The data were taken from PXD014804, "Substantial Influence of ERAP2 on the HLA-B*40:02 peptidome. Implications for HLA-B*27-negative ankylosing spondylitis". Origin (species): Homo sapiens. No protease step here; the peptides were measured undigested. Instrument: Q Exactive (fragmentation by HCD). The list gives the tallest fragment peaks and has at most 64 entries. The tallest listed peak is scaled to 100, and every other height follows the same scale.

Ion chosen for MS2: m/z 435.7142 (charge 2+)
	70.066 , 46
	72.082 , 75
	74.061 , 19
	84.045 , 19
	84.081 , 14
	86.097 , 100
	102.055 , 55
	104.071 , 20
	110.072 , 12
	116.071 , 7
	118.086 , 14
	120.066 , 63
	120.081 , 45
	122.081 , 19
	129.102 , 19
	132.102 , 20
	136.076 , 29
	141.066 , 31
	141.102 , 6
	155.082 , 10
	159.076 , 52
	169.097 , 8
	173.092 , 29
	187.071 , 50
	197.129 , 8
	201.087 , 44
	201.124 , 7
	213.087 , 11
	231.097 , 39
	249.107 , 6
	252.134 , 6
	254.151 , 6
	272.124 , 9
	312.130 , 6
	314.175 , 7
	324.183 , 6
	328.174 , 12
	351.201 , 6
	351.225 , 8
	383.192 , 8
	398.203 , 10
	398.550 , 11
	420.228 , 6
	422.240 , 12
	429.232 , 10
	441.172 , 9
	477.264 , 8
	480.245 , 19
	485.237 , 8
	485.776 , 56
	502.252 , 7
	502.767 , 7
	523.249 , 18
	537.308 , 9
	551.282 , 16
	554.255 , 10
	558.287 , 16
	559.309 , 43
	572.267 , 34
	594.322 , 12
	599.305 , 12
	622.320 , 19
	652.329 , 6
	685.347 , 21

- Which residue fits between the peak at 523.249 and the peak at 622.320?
  Subtraction gives 99.071, which matches the residue mass of valine (V) (99.068).

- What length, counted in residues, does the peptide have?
  Its length is 9 residues.

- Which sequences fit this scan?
  AEAPPGVET (near certain)

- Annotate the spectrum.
  70.066 imm P; 72.082 imm V; 74.061 imm T; 84.045 imm E-H2O; 102.055 y1-H2O; 120.066 y1; 173.092 a2; 201.087 b2; 231.097 y2-H2O; 249.107 y2; 252.134 int PPG; 254.151 int PGV; 272.124 b3; 351.201 int PPGV; 383.192 int PGVE; 480.245 int PPGVE; 502.252 y5; 523.249 b6; 594.322 a7; 599.305 y6; 622.320 b7; 652.329 y7-H2O

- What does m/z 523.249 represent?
  The annotation at m/z 523.249 is b6, which stands for the first 6 residues (AEAPPG), charge 1+.